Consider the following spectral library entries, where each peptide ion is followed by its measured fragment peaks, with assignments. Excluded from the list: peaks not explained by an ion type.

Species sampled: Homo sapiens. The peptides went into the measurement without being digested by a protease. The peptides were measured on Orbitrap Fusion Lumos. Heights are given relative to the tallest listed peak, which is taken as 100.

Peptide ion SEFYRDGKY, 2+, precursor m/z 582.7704
120.081 4 imm F
136.076 4 imm Y
182.081 4 y1+
186.123 2 int GK
189.087 14 a2+
217.081 17 b2+
310.175 1 y2+
364.150 3 b3+
367.197 4 y3+
457.251 3 int RDGK
620.314 9 y5-H2O+
638.324 4 y5+
683.314 2 b5+
798.340 13 b6+
801.388 13 y6+
855.362 6 b7+
931.431 3 y7-NH3+
948.455 51 y7+
965.446 2 b8-H2O+
983.456 16 b8+
1059.487 3 y8-H2O+
1077.500 6 y8+
1164.529 100 p+
Probability: 99%

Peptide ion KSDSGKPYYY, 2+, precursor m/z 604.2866
136.076 4 imm Y
182.081 2 y1+
331.160 2 b3+
345.144 6 y2+
424.185 2 int PYY
475.215 1 b5+
504.742 1 b9-H2O++
790.377 2 y6+
835.430 4 a8+
863.424 11 b8+
877.406 4 y7+
992.435 6 y8+
998.491 20 a9+
1009.457 3 b9-NH3+
1026.485 23 b9+
1079.465 17 y9+
1207.554 100 p+
Probability: 98%

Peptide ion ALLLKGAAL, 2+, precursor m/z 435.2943
115.087 8 int AA-CO
132.102 15 y1+
143.081 9 int AA
157.133 85 a2+
185.128 38 b2+
199.180 9 int LL-CO
200.103 2 int GAA
203.139 5 y2+
227.175 6 int LL
242.186 5 int LK
256.165 2 y3-H2O+
298.212 12 b3+
313.186 3 y4-H2O+
328.197 12 int KGAA
355.270 3 int LLK
370.244 3 int LKGA
411.296 2 b4+
412.292 4 int LLKG
459.292 38 y5+
572.376 53 y6+
667.451 17 b7+
685.459 100 y7+
738.487 10 b8+
Probability: 98%

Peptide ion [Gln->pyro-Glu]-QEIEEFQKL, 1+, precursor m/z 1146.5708
101.071 3 imm Q
102.055 3 imm E
120.081 21 imm F
213.087 2 a2+
215.139 2 int EI-CO
231.098 3 int EE-CO
241.081 16 b2+
243.133 47 int EI
248.140 2 int FQ-CO
249.122 5 int EF-CO
257.160 11 int QK
259.092 77 int EE
259.107 12 int EF-H2O
260.196 43 y2+
276.133 34 int FQ
277.118 4 int EF
326.170 41 a3+
354.165 100 b3+
370.244 20 y3-H2O+
372.175 47 int EIE
387.168 8 int EFQ-H2O
388.150 9 int EEF-H2O
388.254 10 y3+
404.228 6 int FQK
405.176 9 int EFQ
406.161 9 int EEF
455.211 8 a4+
465.197 6 b4-H2O+
483.207 81 b4+
517.313 2 y4-H2O+
518.294 3 y4-NH3+
519.244 2 int IEEF
534.219 3 int EEFQ
535.323 17 y4+
584.254 2 a5+
594.238 9 b5-H2O+
612.250 48 b5+
646.358 2 y5-H2O+
664.366 10 y5+
741.303 2 b6-H2O+
759.322 5 b6+
775.400 3 y6-H2O+
776.378 2 y6-NH3+
793.406 5 y6+
906.492 3 y7+
1129.542 12 p-NH3+
Probability: 99%